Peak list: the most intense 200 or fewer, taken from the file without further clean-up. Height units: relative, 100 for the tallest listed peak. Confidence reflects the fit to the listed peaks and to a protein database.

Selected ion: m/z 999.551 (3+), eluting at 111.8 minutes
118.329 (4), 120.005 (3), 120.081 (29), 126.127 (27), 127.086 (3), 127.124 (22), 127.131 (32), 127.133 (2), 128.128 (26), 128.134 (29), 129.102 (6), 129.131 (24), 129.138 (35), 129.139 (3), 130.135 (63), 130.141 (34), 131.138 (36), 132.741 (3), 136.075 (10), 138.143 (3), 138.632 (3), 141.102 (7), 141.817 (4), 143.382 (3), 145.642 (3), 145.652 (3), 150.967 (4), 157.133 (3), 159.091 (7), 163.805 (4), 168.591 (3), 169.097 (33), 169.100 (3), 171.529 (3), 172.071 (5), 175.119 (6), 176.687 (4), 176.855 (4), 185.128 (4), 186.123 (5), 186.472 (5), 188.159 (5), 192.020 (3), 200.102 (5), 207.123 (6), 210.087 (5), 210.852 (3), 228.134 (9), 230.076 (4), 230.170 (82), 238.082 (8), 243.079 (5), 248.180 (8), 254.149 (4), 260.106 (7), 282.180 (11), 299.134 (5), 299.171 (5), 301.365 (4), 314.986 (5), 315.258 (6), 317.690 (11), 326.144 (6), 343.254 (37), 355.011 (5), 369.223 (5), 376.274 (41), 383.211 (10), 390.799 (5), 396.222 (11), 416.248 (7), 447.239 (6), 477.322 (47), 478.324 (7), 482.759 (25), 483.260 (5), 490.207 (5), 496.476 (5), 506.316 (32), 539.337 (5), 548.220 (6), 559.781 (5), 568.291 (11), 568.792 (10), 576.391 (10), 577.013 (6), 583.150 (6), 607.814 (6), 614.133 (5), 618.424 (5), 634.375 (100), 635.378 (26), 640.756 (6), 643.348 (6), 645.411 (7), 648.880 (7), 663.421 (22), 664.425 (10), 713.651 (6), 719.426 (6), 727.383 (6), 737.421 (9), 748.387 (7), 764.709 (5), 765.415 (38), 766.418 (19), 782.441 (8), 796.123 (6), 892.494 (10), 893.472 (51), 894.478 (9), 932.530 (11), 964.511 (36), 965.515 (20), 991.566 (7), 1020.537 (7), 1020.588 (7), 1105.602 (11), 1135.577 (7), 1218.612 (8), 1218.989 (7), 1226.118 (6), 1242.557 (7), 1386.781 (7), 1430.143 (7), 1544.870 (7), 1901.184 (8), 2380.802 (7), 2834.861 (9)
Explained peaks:
376.274  y1
477.322  y2
576.391  y3
663.421  y4
892.494  y6
991.566  y7
1105.602  y8
1386.781  y11
343.254  b1
506.316  b2
634.375  b3
765.415  b4
893.472  b5
645.411  y4-H2O
748.387  b4-NH3
315.258  a1
737.421  a4
141.102  internal PA-CO
157.133  internal AL-CO
169.097  internal PA
185.128  internal AL
228.134  internal IN
230.076  internal ND
260.106  internal QM
282.180  internal PAI
299.171  internal AIN
396.222  internal PAIN
120.081  F immonium
136.075  Y immonium
230.170  cleaved tag
126.127  tag reporter
127.124  tag reporter
127.131  tag reporter
127.133  tag reporter
128.128  tag reporter
128.134  tag reporter
129.131  tag reporter
129.138  tag reporter
129.139  tag reporter
130.135  tag reporter
130.141  tag reporter
131.138  tag reporter
478.324  y2 iso1
635.378  b3 iso1
664.425  y4 iso1
766.418  b4 iso1
894.478  b5 iso1
Match: [TMT6plex]-LYQMQESGALLFPAINVNDSVTK[TMT6plex]
Certainty: good, 90%
Modifications: a TMT 6/10/11-plex tag on the N-terminus and a TMT 6/10/11-plex tag on K23
Formula: C129[13C]8H220N30[15N]2O40S
Cleavages seen: 13 of 22
Neutral mass: 2995.631 Da
Residues the ladder does not order: E6-F12, P13-I15, N18-D19

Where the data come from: The digestion used trypsin. The instrument in this experiment was Q Exactive; ions were fragmented by HCD.